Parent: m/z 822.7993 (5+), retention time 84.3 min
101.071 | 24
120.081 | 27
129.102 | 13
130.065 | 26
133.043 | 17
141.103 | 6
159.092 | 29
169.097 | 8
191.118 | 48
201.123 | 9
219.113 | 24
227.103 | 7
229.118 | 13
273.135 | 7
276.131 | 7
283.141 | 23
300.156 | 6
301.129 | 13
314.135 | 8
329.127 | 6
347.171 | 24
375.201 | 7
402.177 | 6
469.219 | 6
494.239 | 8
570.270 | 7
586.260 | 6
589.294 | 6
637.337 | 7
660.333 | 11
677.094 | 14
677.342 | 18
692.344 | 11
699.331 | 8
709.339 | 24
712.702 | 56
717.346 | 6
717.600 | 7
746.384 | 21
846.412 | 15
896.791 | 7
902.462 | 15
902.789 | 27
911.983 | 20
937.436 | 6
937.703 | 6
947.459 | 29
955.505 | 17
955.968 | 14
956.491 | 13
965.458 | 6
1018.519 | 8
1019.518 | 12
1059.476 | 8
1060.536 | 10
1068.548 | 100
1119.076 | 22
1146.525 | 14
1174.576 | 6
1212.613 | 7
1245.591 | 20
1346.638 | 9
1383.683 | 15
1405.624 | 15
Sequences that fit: {"AFQFVETHGEVC[+57.0215]PANWTPESPTIKPSPTASKEYFEK": 0.90}
Precursor error: +2.1 ppm | Bonds covered: 11 of 35 | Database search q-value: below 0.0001 | Observed mass: 4108.960 Da | Residues whose order the peaks leave open: A1-F2, V5-E10, P13-W16, P18-E19, P21-K24, P25-K36
Peak annotations: {"y19(2+)": 1068.548, "y19(3+)": 712.702, "a2": 191.118, "immonium W": 159.092, "immonium F": 120.081, "y24(3+) 13C": 902.789, "b3": 347.171, "immonium Q": 101.071, "b2": 219.113, "internal-PAN": 283.141, "y20(2+)": 1119.076, "y20(3+)": 746.384, "y16(2+)": 911.983, "b11": 1245.591, "immonium C(cam)": 133.043, "y17(2+)": 955.505, "y24(3+)": 902.462, "y12": 1383.683, "b12": 1405.624, "b10": 1146.525, "y1-18": 129.102, "internal-VE": 229.118, "internal-NW": 301.129, "y12(2+)": 692.344, "internal-VE-28": 201.123, "internal-PA": 169.097, "internal-PES": 314.135, "b4": 494.239, "internal-PE": 227.103, "internal-PANWT": 570.270, "internal-QFV": 375.201, "y17(3+)": 637.337, "internal-NW-28": 273.135, "internal-PA-28": 141.103, "internal-PANW": 469.219, "internal-NWT": 402.177, "internal-C[+57.0215]PA": 329.127}

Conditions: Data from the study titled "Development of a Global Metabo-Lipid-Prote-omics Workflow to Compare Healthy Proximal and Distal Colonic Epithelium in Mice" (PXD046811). Sampled organism(s): Mus musculus. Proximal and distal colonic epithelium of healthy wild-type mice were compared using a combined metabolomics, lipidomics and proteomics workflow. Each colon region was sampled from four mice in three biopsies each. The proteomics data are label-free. Protein cleavage by trypsin. Fragment spectra were generated by HCD and measured on Q Exactive HF-X.